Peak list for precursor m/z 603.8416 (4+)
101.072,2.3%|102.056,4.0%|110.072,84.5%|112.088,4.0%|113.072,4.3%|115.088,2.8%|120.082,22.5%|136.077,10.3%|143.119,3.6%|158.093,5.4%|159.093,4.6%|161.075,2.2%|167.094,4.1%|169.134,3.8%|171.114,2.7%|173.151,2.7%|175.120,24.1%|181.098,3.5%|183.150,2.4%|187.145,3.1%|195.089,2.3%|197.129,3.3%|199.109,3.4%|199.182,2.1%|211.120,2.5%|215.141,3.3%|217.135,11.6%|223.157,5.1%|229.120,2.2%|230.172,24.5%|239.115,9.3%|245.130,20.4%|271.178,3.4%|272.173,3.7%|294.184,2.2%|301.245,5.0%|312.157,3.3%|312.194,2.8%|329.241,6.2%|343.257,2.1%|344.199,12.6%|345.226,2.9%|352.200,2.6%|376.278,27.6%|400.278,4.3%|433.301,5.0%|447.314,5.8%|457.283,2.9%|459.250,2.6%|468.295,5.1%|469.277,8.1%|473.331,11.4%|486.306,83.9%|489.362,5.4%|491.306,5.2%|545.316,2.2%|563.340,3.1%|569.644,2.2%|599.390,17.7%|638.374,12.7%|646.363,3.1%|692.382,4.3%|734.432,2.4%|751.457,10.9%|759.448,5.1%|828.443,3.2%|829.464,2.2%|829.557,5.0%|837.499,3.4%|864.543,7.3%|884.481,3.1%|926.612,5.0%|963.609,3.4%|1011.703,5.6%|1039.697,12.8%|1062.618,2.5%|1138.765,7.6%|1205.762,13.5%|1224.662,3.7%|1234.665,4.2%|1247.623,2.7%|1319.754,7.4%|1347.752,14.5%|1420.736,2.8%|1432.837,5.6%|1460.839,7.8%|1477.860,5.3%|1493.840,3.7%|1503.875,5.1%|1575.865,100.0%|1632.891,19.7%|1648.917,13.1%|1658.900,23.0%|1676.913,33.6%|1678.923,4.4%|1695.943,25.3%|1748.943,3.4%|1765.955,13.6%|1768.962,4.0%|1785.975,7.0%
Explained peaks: [(175.120, "y1"), (486.306, "y4"), (599.390, "y5"), (837.499, "y7"), (329.241, "b1"), (400.278, "b2"), (563.340, "b3"), (692.382, "b4"), (1062.618, "b7"), (1234.665, "b9"), (1347.752, "b10"), (1460.839, "b11"), (1575.865, "b12"), (1676.913, "b13"), (158.093, "y1-NH3"), (271.178, "y2-NH3"), (468.295, "y4-H2O"), (469.277, "y4-NH3"), (1658.900, "b13-H2O"), (301.245, "a1"), (1319.754, "a10"), (1432.837, "a11"), (1648.917, "a13"), (143.119, "internal-GL-CO"), (171.114, "internal-GL"), (181.098, "internal-PT-H2O"), (187.145, "internal-TI-CO"), (197.129, "internal-TI-H2O"), (199.109, "internal-PT"), (211.120, "internal-TH-CO"), (215.141, "internal-TI"), (229.120, "internal-LD"), (239.115, "internal-TH"), (294.184, "internal-IPT-H2O"), (312.194, "internal-IPT"), (352.200, "internal-THI"), (102.056, "E immonium"), (110.072, "H immonium"), (112.088, "R-NH3 immonium"), (136.077, "Y immonium"), (230.172, "intact tag")]
Peptide call: (tmt)-VAYETIRDGLLDTHIPTIR
Conf.: 99%
Lower-ranked matches: nothing close
Modifications: a TMT 6/10/11-plex tag on the N-terminus | Theoretical neutral mass: 2411.3375 Da | Bond coverage: 13 of 18 | Measured neutral mass: 2411.337 Da

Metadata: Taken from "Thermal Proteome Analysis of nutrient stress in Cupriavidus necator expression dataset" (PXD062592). Sample: Cupriavidus necator H16. Recorded for this sample: strain: H16; material: cells. Peptides were generated by digestion with trypsin. Which instrument? Q Exactive. Fragment m/z values are singly charged equivalents where a charge could be assigned, and as recorded otherwise.